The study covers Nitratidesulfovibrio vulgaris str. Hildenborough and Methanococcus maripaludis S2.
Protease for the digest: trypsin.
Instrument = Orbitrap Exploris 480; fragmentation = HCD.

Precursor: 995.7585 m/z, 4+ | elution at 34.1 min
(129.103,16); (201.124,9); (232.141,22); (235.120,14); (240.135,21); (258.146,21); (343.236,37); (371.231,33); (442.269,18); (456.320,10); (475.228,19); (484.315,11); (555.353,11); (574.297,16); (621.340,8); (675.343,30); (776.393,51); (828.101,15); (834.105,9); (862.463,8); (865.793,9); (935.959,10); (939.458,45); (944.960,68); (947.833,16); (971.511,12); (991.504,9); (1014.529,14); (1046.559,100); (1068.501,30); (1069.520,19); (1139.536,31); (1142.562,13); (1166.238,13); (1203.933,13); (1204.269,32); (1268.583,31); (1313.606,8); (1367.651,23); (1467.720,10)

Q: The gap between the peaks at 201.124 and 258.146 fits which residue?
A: The gap comes to 57.022. The residue that fits is glycine (G), residue mass 57.021.

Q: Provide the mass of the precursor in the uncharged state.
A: 3979.005 Da, obtained as 4 × (m/z − 1.00728).

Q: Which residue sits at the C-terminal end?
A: R, that is, arginine.

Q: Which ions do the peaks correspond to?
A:
  232.141 y2
  475.228 y4
  574.297 y5
  675.343 y6
  776.393 y7
  939.458 y8
  1068.501 y9
  1139.536 y10
  1268.583 y11
  1367.651 y12
  944.960 y17++
  1467.720 y27++
  1142.562 y31+++
  1166.238 y32+++
  1203.933 y33+++
  201.124 b2
  258.146 b3
  371.231 b4
  484.315 b5
  555.353 b6
  1046.559 b20++
  834.105 b24+++
  947.833 b27+++
  971.511 b28+++
  1014.529 b29+++
  935.959 y17-H2O++
  240.135 b3-H2O
  343.236 a4
  456.320 a5
  991.504 prec-NH3++++
  235.120 internal-PH
  621.340 internal-PHSSIV
  1204.269 y33+++ M+1

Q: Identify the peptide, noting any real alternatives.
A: LSGILAFSEKPLVSSDFKGDPHSSIVEAEYTTVQDGR
Certainty: confident, 99%
Could also be: -

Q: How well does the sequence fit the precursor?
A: m/z calculated: 995.7535. Resulting error: +5.0 ppm.

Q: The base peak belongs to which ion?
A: The m/z 1046.559 peak is b20++, meaning the first 20 residues (LSGILAFSEKPLVSSDFKGD), charge 2+.

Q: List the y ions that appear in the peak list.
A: y2, y4, y5, y6, y7, y8, y9, y10, y11, y12, y17, y27, y31, y32 and y33.

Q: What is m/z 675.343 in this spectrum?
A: The signal at m/z 675.343 corresponds to y6, namely the last 6 residues (TVQDGR), charge 1+.